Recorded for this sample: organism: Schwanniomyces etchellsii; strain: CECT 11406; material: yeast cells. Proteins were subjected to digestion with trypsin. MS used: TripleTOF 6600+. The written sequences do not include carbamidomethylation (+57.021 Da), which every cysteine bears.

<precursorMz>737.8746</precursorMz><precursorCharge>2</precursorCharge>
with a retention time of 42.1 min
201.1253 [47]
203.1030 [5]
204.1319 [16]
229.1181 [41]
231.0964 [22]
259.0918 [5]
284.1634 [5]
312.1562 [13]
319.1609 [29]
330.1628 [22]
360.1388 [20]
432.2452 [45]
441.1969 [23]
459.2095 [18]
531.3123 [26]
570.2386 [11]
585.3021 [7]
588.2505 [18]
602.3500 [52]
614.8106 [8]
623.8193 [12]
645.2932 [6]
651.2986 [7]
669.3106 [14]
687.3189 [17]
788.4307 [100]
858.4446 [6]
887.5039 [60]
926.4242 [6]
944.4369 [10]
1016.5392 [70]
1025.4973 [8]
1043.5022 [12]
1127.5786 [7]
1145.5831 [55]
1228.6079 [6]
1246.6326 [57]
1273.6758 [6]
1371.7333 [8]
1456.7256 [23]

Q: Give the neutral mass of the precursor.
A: With 1.00728 as the proton mass, (m/z − 1.00728) × 2 = 1473.735 Da.

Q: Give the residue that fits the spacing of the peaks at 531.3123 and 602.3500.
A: That is a gap of 71.0377, so it matches alanine (A) (residue mass 71.0371).

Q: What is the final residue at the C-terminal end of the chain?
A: K = lysine.

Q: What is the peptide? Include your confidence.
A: DLTEEVWAVLDGK
Match probability: 99%

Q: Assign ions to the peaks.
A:
a2	201.1253
int. TE-CO	203.1030
y2	204.1319
b2	229.1181
int. TE	231.0964
int. EE	259.0918
b3-H2O	312.1562
y3	319.1609
b3	330.1628
int. TEE	360.1388
y4	432.2452
b4-H2O	441.1969
b4	459.2095
y5	531.3123
b5-H2O	570.2386
b5	588.2505
y6	602.3500
y11-H2O 2+	614.8106
y11 2+	623.8193
b6-H2O	669.3106
b6	687.3189
y7	788.4307
y8	887.5039
b8-H2O	926.4242
b8	944.4369
y9	1016.5392
b9-H2O	1025.4973
b9	1043.5022
y10-H2O	1127.5786
y10	1145.5831
y11	1246.6326

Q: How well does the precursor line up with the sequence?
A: That is an error of -0.3 ppm, since the calculated m/z is 737.8748.